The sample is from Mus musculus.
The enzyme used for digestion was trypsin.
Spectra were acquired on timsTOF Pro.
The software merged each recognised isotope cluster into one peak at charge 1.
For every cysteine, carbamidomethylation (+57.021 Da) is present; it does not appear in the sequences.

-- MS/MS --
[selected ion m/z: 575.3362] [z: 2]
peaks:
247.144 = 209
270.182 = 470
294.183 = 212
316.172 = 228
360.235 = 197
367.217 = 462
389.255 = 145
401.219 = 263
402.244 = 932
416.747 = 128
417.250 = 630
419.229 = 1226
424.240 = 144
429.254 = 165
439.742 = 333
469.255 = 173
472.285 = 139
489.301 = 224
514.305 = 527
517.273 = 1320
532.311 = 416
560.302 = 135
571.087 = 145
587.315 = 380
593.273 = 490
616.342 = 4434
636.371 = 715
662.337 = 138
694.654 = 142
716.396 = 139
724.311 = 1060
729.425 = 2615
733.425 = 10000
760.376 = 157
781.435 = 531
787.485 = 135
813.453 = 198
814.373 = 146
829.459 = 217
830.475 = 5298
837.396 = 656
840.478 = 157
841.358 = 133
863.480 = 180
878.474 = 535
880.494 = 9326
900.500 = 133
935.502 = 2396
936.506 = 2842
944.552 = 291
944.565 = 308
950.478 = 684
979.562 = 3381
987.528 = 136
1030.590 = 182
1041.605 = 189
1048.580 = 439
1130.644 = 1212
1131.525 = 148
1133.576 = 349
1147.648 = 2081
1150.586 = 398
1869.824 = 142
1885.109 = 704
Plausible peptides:
- GIVFPK[+86.0368]QFK, probability 85%
Chemical formula: C57H88N12O13
Precursor error: -1.3 ppm
Backbone bonds with an ion: 5 of 8
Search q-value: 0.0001
Protein match: Medium-chain acyl-CoA ligase ACSF2, mitochondrial (Acsf2, Q8VCW8)
Taxon: Mus musculus
Observed mass: 1148.658 Da
Order not shown by the fragments: G1-I2, K6-Q7, F8-K9
What each peak is: 247.144 -> int VF, 270.182 -> b3, 294.183 -> y2, 367.217 -> y5²⁺, 389.255 -> a4, 417.250 -> b4, 514.305 -> b5, 636.371 -> y4, 716.396 -> y5-NH3, 733.425 -> y5, 880.494 -> y6, 979.562 -> y7